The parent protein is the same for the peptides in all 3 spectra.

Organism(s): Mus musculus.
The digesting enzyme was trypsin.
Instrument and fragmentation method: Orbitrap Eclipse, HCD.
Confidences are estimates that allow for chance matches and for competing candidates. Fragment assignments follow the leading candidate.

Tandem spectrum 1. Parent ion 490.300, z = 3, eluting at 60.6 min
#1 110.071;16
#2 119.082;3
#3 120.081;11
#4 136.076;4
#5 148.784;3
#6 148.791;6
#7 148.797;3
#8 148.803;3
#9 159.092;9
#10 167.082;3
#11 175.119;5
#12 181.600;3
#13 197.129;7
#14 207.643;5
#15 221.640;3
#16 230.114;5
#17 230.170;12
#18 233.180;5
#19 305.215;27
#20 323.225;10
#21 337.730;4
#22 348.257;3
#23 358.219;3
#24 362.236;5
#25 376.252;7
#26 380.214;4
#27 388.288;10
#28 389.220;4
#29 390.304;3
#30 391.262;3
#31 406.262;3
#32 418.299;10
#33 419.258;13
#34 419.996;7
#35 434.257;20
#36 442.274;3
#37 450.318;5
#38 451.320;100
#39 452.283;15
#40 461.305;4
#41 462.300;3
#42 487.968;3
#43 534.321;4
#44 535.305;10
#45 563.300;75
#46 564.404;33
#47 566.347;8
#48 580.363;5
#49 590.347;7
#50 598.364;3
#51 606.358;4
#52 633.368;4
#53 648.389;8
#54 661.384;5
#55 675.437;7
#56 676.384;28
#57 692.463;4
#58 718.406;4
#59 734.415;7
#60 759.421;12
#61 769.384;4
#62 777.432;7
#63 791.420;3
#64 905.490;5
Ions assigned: 230.114 int(TQ), 305.215 intact tag, 406.262 a1, 434.257 b1, 451.320 y1, 535.305 a2, 563.300 b2, 564.404 y2, 648.389 a3, 675.437 y3-NH3, 676.384 b3, 692.463 y3, 759.421 b4-H2O, 777.432 b4, 905.490 b5
Best hit: (+304.21)-EEITQLK(+304.21)
Certainty: 98%
Runners-up: none

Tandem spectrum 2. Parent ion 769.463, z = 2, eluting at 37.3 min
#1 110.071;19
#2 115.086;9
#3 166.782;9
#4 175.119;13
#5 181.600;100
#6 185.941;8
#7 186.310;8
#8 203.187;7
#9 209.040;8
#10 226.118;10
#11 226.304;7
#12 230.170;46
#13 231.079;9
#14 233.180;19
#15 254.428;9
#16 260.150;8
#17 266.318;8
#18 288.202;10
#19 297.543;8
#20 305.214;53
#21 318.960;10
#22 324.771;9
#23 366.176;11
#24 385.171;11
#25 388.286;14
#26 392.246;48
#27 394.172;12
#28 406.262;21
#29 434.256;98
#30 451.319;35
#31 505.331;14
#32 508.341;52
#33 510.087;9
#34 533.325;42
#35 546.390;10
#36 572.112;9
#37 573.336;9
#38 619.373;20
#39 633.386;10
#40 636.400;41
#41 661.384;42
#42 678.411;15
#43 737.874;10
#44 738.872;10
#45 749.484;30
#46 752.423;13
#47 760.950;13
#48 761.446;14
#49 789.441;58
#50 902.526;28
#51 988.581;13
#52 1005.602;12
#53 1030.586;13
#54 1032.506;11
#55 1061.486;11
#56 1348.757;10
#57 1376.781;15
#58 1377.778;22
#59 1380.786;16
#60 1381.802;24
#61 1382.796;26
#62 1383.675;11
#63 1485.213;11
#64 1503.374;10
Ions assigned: 305.214 intact tag, 406.262 a1, 434.256 b1, 451.319 y1, 505.331 a2, 508.341 y2, 533.325 b2, 619.373 y3-NH3, 633.386 a3, 636.400 y3, 661.384 b3, 749.484 y4, 760.950 prec-NH3²⁺, 761.446 a4, 789.441 b4, 902.526 b5, 988.581 y6-NH3, 1005.602 y6, 1030.586 b6
Best hit: (+304.21)-EVQQLQGK(+304.21)
Certainty: 99%
Runners-up: none

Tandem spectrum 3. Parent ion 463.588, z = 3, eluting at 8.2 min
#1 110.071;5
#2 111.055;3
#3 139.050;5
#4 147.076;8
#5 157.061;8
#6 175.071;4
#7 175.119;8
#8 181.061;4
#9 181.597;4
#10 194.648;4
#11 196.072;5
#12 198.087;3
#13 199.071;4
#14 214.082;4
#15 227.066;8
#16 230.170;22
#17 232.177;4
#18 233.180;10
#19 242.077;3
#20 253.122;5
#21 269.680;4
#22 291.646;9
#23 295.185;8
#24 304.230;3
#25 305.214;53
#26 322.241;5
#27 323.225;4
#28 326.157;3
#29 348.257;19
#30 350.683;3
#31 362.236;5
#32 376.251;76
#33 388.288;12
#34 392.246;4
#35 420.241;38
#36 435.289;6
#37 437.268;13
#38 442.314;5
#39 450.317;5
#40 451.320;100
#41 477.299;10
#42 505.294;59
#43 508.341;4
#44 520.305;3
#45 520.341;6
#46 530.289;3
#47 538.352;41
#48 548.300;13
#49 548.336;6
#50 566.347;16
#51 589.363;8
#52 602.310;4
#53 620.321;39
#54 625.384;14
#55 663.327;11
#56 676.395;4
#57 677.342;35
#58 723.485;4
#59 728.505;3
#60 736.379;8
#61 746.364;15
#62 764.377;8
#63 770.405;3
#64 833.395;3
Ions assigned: 147.076 int(SS-CO), 157.061 int(SS-H2O), 175.071 int(SS), 269.680 y2²⁺, 305.214 intact tag, 348.257 a1, 376.251 b1, 451.320 y1, 477.299 a2, 505.294 b2, 520.341 y2-H2O, 538.352 y2, 602.310 b3-H2O, 620.321 b3, 625.384 y3, 677.342 b4, 736.379 a5, 746.364 b5-H2O, 764.377 b5, 833.395 b6-H2O
Best hit: (+304.21)-AEDGSSSK(+304.21)
Certainty: 99%
Runners-up: none

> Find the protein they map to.
Ribosome-binding protein 1 (Rrbp1, Q99PL5).